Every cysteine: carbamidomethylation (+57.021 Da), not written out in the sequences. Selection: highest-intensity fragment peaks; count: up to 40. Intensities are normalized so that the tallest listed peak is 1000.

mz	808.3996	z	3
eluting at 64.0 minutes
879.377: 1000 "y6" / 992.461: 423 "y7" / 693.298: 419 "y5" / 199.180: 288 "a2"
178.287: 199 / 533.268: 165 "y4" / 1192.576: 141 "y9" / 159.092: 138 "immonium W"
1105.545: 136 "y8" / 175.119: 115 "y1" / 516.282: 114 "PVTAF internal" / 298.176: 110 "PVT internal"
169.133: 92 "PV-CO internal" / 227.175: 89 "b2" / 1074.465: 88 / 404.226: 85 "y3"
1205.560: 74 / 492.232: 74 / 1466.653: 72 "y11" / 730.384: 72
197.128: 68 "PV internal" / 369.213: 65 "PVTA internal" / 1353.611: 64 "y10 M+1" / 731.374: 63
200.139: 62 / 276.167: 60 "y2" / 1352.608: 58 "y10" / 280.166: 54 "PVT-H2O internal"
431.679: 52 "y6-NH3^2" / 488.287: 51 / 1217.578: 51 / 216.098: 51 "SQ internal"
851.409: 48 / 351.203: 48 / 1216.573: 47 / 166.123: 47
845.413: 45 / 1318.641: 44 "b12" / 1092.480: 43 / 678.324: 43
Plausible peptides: {"IIPVTAFSQNCSLIWCEQTR": 0.99}
Elemental formula: C106H167N29O32S2
Error: -0.2 ppm
Matched intensity: 79%
Bonds covered: 12 of 19
Source protein: Hydroxyacylglutathione hydrolase GloC (gloC, P75849)
Species: Escherichia coli
Precursor neutral mass: 2422.177 Da

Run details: This one is from Escherichia coli. Anti-FLAG pulldown with TEV elution; sulfo-SDA crosslinking (50-1000 µM) with UV stimulation at 365 nm; LysC/trypsin digestion; Superdex peptide SEC fractionation; nanoLC on 50 cm EASY-Spray C18; Orbitrap Fusion Lumos DDA with HCD; xiSEARCH. Conditions of this sample: run type: fraction series; strain: K12; material: affinity pull-down eluate from cell lysate; genotype: SPA-tagged nusG; treatment: anti-FLAG pull-down, bait NusG; extract: sulfo-SDA crosslinked tryptic peptides, peptide size exclusion fraction; fraction: SEC fraction 08. Proteins were subjected to digestion with trypsin. The mass spectrometer was Orbitrap Fusion Lumos.